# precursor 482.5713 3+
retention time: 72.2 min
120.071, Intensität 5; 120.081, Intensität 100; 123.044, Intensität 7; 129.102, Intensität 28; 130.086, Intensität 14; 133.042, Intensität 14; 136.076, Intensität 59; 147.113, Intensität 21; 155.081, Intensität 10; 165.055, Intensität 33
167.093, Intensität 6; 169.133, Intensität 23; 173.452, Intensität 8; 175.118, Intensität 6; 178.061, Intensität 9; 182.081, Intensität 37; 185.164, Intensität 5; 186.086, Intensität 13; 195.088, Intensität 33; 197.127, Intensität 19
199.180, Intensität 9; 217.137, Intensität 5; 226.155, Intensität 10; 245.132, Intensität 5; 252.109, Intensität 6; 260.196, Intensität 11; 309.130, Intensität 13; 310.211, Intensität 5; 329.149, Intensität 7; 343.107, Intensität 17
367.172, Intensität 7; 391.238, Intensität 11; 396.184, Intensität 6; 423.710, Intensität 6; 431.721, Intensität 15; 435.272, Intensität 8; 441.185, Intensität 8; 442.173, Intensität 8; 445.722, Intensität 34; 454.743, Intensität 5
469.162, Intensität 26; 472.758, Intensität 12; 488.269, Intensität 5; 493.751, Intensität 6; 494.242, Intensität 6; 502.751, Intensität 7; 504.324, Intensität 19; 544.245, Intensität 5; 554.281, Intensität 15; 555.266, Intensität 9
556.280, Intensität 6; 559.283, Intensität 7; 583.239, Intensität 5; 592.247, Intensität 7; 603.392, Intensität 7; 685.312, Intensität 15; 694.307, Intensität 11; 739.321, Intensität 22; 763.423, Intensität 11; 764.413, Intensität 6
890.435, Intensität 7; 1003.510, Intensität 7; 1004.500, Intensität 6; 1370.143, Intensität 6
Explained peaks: 182.081 = y1 | 329.149 = y2 | 556.280 = y4 | 195.088 = b2 | 309.130 = b3 | 469.162 = b4 | 694.307 = b6 | 396.184 = b7^2 | 890.435 = b8 | 445.722 = b8^2 | 1003.510 = b9 | 559.283 = b10^2 | 493.751 = b9-17^2 | 167.093 = a2 | 169.133 = internal PV-28 | 197.127 = internal PV | 226.155 = internal PK | 252.109 = internal HN | 310.211 = internal PVL | 120.081 = imm(F) | 133.042 = imm(C(cam)) | 136.076 = imm(Y)
Peptide call: GHNC(cam)PKPVLNFY
Match probability: 99%
Other candidates: n/a
Elemental formula: C66H96N18O17S
Backbone bonds with an ion: 9 of 11
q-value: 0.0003
Protein: Probable ATP-dependent RNA helicase DDX5 (DDX5, P17844)
Position in protein: 86-97
Neutral mass: 1444.692 Da
Order taken from the database: G1-H2, P5-K6

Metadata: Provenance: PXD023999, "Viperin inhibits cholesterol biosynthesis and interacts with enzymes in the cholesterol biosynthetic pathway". organism=Homo sapiens. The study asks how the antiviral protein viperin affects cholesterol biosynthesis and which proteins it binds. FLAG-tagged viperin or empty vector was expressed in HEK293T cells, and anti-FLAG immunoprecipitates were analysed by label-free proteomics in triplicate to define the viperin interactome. Sample details: strain: HEK293T; material: cells; genotype: 3x-FLAG empty vector; treatment: anti-FLAG pull-down; extract: anti-FLAG immunoprecipitation. Digestion was done with trypsin. For these measurements the instrument was Orbitrap Fusion and fragmentation was done by HCD.